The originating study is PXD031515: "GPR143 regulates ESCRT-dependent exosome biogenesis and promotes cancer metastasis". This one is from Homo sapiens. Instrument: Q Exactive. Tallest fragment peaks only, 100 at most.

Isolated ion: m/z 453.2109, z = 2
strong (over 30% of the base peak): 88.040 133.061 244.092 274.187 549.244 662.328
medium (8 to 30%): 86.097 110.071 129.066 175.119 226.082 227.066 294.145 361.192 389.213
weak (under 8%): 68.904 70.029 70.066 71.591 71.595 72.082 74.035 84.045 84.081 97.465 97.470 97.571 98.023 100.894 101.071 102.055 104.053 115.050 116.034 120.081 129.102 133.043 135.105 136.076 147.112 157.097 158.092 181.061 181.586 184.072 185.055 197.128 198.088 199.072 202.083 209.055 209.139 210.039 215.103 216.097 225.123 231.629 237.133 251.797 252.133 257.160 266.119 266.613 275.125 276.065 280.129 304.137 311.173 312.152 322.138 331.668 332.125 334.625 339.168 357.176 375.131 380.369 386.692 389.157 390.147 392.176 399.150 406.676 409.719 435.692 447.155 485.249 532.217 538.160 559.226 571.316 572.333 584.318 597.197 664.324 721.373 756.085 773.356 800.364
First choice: DQIC(cam)DVR [98%]
Mods: carbamidomethylation on C4 | Theoretical neutral mass: 904.4073 Da | Precursor error: -0.0 ppm | Matched intensity: 66% | Bond coverage: 5 of 6 | From protein: Protein CIP2A (CIP2A, Q8TCG1) | Residues: 612-618 | Order taken from the database: D1-Q2
Fragment ions: 72.082 = imm(V), 84.045 = imm(Q-17), 86.097 = imm(L/I), 88.040 = a1, 101.071 = imm(Q), 133.043 = imm(C(cam)), 158.092 = y1-17, 175.119 = y1, 215.103 = int(DV), 216.097 = a2, 226.082 = b2-18, 227.066 = b2-17, 244.092 = b2, 257.160 = y2-17, 266.119 = y4-18^2+, 266.613 = y4-17^2+, 274.187 = y2, 275.125 = y4^2+, 276.065 = int(C(cam)D), 331.668 = y5^2+, 339.168 = b3-18, 357.176 = b3, 375.131 = int(C(cam)DV), 386.692 = y6-18^2+, 389.213 = y3, 532.217 = y4-17, 549.244 = y4, 662.328 = y5, 773.356 = y6-17